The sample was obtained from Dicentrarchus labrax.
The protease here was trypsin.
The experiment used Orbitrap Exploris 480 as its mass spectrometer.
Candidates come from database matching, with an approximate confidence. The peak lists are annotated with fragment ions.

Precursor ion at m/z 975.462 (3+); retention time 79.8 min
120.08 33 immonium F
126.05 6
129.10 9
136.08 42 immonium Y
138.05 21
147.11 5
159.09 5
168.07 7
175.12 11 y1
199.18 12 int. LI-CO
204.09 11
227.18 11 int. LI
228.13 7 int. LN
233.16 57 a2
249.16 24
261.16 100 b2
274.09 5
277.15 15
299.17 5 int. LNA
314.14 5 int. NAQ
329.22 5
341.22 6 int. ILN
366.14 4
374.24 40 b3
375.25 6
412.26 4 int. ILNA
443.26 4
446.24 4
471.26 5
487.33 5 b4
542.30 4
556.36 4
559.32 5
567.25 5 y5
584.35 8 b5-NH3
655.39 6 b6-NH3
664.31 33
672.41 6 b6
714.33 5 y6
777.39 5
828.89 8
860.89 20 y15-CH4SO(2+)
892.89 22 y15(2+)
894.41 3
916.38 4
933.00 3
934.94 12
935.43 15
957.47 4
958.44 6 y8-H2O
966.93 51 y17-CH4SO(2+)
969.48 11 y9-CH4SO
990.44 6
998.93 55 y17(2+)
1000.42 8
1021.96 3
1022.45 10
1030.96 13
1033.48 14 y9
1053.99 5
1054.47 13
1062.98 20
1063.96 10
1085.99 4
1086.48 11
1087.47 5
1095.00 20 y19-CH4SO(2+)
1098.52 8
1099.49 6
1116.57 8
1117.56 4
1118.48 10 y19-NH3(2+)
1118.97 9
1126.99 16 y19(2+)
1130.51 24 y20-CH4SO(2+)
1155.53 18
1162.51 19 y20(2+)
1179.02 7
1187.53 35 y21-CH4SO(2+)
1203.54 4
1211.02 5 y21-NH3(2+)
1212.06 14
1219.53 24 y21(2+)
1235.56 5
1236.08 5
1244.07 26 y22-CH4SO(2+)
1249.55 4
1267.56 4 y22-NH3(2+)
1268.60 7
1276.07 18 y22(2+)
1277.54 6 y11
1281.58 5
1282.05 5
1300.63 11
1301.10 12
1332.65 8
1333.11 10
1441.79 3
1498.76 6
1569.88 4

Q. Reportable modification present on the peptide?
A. Yes, the following: oxidation on M12 and oxidation on M24.

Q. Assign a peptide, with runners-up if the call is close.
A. {"FLILNAQQPDGM(ox)FREDGYVFSSAM(ox)R": "99%"}

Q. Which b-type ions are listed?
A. b2, b3, b4 and b6.

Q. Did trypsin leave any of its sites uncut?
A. 1, on the C-terminal side of R14.